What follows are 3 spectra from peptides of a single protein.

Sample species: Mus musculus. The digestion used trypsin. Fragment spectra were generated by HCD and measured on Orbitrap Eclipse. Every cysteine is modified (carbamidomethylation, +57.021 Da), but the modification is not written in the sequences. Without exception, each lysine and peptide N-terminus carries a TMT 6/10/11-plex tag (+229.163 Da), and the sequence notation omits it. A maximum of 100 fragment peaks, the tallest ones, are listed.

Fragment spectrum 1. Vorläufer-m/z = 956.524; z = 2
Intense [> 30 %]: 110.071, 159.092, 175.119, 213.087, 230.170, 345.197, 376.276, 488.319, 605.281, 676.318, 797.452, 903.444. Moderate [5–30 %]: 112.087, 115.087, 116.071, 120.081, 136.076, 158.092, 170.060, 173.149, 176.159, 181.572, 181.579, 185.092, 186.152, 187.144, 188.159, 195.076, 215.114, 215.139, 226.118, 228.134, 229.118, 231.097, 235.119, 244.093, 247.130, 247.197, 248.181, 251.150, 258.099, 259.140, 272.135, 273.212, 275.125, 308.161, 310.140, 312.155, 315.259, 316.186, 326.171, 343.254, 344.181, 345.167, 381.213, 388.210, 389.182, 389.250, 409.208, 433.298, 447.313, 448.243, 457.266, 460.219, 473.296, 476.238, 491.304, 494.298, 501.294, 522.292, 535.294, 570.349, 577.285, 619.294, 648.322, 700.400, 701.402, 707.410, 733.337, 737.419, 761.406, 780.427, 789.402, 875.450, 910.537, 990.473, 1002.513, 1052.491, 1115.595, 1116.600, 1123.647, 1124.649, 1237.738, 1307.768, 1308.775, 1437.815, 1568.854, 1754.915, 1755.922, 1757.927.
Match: DMEALNVLPPDVLTR - very high, 99%
Peak annotations:
175.119 → y1
389.250 → y3
488.319 → y4
700.400 → y6
797.452 → y7
910.537 → y8
1123.647 → y10
1307.768 → y12
345.197 → b1
476.238 → b2
605.281 → b3
676.318 → b4
789.402 → b5
903.444 → b6
1002.513 → b7
1115.595 → b8
158.092 → y1-NH3
259.140 → y2-NH3
780.427 → y7-NH3
448.243 → a2
577.285 → a3
648.322 → a4
761.406 → a5
875.450 → a6
310.140 → int(PPD)
312.155 → int(PDV)
409.208 → int(PPDV)
522.292 → int(PPDVL)
112.087 → immonium R-NH3
230.170 → cleaved tag
1116.600 → b8+i

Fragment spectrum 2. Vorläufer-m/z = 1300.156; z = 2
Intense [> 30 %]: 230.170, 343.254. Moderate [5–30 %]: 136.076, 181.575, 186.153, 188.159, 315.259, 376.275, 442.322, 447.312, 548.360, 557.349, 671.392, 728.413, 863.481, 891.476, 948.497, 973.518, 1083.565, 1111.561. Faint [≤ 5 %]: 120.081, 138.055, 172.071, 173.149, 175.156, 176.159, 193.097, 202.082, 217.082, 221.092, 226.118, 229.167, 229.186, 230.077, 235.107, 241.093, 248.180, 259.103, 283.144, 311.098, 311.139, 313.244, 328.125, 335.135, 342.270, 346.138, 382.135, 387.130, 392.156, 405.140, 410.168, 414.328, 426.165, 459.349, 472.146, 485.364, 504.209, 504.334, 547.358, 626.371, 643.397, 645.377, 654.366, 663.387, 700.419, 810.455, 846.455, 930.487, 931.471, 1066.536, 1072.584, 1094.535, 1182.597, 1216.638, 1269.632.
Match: IVDNGYGYASNGSVYFDTAK - very high, 99%
Peak annotations:
376.275 → y1
447.312 → y2
548.360 → y3
663.387 → y4
810.455 → y5
973.518 → y6
1072.584 → y7
1216.638 → y9
343.254 → b1
442.322 → b2
557.349 → b3
671.392 → b4
728.413 → b5
891.476 → b6
948.497 → b7
1111.561 → b8
1182.597 → b9
1269.632 → b10
645.377 → y4-H2O
654.366 → b4-NH3
930.487 → b7-H2O
931.471 → b7-NH3
1094.535 → b8-NH3
315.259 → a1
414.328 → a2
643.397 → a4
700.419 → a5
863.481 → a6
1083.565 → a8
172.071 → int(NG)
193.097 → int(GY-CO)
202.082 → int(SN)
217.082 → int(DT)
221.092 → int(GY)
230.077 → int(DN)
235.107 → int(YA)
241.093 → int(SNG-H2O)
259.103 → int(SNG)
283.144 → int(YF-CO)
311.139 → int(YF)
335.135 → int(NGY)
346.138 → int(SNGS)
392.156 → int(NGYG)
426.165 → int(YFD)
120.081 → immonium F
136.076 → immonium Y
230.170 → cleaved tag

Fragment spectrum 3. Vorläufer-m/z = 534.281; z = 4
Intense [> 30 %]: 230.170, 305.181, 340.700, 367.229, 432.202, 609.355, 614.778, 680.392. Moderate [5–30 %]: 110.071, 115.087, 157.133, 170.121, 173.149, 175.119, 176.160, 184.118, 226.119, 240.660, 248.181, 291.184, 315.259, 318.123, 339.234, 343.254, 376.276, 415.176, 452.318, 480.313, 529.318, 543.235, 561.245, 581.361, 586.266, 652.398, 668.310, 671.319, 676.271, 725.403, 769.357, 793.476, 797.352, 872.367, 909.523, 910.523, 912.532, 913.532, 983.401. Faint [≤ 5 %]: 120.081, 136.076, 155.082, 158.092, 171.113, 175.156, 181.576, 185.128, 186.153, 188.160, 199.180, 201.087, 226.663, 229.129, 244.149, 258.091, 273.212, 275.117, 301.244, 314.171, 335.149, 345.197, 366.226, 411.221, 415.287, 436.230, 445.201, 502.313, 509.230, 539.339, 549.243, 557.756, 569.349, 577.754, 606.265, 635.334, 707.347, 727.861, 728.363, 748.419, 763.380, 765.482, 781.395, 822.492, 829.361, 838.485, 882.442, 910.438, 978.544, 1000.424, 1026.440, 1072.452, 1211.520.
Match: HIEALLGGPQGRDEPCR - very high, 99%
Peak annotations:
175.119 → y1
335.149 → y2
432.202 → y3
561.245 → y4
676.271 → y5
445.201 → y7²⁺
509.230 → y8²⁺
557.756 → y9²⁺
586.266 → y10²⁺
614.778 → y11²⁺
671.319 → y12²⁺
727.861 → y13²⁺
763.380 → y14²⁺
367.229 → b1
184.118 → b1²⁺
480.313 → b2
240.660 → b2²⁺
609.355 → b3
305.181 → b3²⁺
680.392 → b4
340.700 → b4²⁺
793.476 → b5
158.092 → y1-NH3
318.123 → y2-NH3
415.176 → y3-NH3
543.235 → y4-H2O
872.367 → y7-NH3
1000.424 → y8-NH3
549.243 → y9-NH3²⁺
577.754 → y10-NH3²⁺
1211.520 → y11-NH3
606.265 → y11-NH3²⁺
339.234 → a1
452.318 → a2
581.361 → a3
652.398 → a4
765.482 → a5
155.082 → int(GP)
157.133 → int(AL-CO)
171.113 → int(LG)
185.128 → int(AL)
201.087 → int(EA)
226.119 → int(PQ)
258.091 → int(PC)
314.171 → int(IEA)
110.071 → immonium H
230.170 → cleaved tag
728.363 → y13²⁺+i

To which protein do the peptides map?
Cysteine--tRNA ligase, cytoplasmic (Cars1, Q9ER72).

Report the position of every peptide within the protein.
HIEALLGGPQGRDEPCR (72-88), DMEALNVLPPDVLTR (309-323), IVDNGYGYASNGSVYFDTAK (338-357).

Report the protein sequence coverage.
52/831 residues (6%).